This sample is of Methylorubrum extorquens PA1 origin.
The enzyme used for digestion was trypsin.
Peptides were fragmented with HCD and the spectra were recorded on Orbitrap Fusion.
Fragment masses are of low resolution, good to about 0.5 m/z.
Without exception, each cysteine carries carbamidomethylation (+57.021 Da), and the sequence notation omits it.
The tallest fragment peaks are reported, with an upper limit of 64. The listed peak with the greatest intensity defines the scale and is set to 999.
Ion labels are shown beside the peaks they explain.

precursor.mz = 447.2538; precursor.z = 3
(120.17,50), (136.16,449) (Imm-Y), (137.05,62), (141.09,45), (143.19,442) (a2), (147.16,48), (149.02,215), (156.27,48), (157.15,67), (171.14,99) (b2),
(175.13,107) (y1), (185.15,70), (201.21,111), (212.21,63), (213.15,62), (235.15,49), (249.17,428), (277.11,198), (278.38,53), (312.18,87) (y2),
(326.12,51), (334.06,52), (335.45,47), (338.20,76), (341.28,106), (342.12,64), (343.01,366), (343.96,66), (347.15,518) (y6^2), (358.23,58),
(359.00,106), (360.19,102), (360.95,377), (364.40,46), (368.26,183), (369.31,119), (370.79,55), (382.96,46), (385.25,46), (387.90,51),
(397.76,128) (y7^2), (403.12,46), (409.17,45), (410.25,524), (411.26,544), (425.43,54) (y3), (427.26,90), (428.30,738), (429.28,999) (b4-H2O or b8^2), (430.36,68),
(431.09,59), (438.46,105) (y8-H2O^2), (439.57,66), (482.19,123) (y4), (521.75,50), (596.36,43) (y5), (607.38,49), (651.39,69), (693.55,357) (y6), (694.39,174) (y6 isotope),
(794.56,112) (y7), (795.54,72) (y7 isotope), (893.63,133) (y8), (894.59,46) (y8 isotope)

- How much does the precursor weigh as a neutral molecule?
  With 1.00728 as the proton mass, (m/z − 1.00728) × 3 = 1338.740 Da.

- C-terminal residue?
  Arginine, R.

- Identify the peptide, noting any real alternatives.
  AVYIVTPNGLHR
Posterior probability: 99%

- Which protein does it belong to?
  Gfo/Idh/MocA family oxidoreductase (KEC54_17925, A0AAX3WCU9), residues 148 to 159 (not unique: other genes encoding it, 1).

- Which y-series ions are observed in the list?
  y1, y2, y3, y4, y5, y6, y7 and y8.

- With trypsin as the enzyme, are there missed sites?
  No, none.